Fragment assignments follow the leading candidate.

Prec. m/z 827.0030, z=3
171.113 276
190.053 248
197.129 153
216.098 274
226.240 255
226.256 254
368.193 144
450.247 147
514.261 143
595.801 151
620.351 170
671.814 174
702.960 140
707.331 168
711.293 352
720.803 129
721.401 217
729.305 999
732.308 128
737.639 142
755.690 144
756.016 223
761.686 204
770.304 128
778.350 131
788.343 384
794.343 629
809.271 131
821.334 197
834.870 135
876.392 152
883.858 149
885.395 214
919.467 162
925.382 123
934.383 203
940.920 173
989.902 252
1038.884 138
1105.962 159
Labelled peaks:
y3	450.247
y5	620.351
y6	721.401
y11(2+)	720.803
y19(3+)	770.304
b2	171.113
b5	514.261
y8-98	919.467
y11-98(2+)	671.814
y12-98(2+)	707.331
y15-98(2+)	883.858
y16-98(2+)	934.383
y17-17(2+)	1038.884
y19-98(2+)	1105.962
b4-18	368.193
prec-98(3+)	794.343
prec-17(3+)	821.334
Possible peptides:
- GLSQQTS(+79.97)DAAS(+79.97)QKS(+79.97)ETGLQFR	85%
- anything else	15%
Modified residues: phosphorylation on S7, phosphorylation on S11 and phosphorylation on S14
Chemical formula: C92H154N29O45P3
Calculated monoisotopic mass: 2477.9866 Da
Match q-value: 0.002
Neutral mass: 2477.987 Da
Order not shown by the fragments: G1-L2, S3-Q5, T6-A10, S11-E15, G17-L18, Q19-R21

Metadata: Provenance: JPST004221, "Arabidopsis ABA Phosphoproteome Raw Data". Sample origin: Arabidopsis thaliana. Conditions of this sample: strain: Col-0; genotype: wild type; material: root; treatment: abscisic acid (ABA); dose: 50 µM; time: 0 min; extract: phosphopeptide enrichment (HAMMOC). Protease: trypsin. The instrument was Q Exactive, and the fragmentation method was HCD.